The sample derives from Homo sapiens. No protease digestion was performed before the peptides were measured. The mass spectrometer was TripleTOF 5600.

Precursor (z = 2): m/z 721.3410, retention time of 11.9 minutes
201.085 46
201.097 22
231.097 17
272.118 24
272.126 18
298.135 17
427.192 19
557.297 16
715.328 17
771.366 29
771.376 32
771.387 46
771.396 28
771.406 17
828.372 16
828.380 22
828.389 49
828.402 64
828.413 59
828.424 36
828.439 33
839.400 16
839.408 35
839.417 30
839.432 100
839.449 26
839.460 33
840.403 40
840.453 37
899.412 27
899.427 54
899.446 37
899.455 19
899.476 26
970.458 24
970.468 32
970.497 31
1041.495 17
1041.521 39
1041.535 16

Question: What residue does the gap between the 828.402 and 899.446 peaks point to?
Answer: A difference of 71.044 is observed; it matches alanine (A), residue mass 71.037.

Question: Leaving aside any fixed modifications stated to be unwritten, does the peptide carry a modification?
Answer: No, none.

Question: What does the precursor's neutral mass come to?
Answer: The expression (m/z − 1.00728) × 2 evaluates to 1440.667 Da.

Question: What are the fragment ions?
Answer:
* 771.387 = y7
* 828.402 = y8
* 899.446 = y9
* 1041.521 = y11
* 272.126 = b3

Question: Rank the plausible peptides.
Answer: AEAEAAAGPGPCERL
Reliability: near certain, 99%